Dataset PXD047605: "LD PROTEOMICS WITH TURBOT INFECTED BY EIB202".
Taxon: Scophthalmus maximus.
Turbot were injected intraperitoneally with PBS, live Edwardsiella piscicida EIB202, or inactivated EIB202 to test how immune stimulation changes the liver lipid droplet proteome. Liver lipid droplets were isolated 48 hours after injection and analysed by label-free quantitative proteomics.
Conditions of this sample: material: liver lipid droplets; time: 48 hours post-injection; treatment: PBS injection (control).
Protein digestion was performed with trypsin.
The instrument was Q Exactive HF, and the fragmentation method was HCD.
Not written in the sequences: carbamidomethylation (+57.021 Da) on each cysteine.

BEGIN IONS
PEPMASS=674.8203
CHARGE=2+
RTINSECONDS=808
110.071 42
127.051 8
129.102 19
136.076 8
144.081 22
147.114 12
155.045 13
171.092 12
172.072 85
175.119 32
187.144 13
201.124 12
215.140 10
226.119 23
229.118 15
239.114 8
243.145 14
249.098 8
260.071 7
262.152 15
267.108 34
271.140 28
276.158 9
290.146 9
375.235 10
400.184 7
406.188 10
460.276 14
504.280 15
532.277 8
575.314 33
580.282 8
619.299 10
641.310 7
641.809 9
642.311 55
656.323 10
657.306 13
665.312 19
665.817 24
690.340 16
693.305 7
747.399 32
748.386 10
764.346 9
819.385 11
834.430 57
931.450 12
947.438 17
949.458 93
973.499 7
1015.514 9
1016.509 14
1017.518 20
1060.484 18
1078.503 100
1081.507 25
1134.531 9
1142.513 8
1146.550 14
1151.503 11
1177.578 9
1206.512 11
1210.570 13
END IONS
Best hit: GNVEDSATAEISR (confidence 99%)
Theoretical neutral mass: 1347.6266 Da; Share of listed intensity explained: 51%; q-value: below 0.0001; Observed mass: 1347.626 Da; Order not shown by the fragments: G1-N2, A7-T8
Identified fragments: {"y10": 1078.50, "y9": 949.46, "b2": 172.07, "y8": 834.43, "y5": 575.31, "y1": 175.12, "y7": 747.40, "b3": 271.14, "prec-H2O 2+": 665.82, "y10-H2O": 1060.48, "y4": 504.28, "int. VE": 229.12, "y2": 262.15, "a3": 243.15, "b2-NH3": 155.05, "int. IS": 201.12, "y9-H2O": 931.45, "y3": 375.24, "y11": 1177.58, "y11-H2O 2+": 580.28, "b4": 400.18}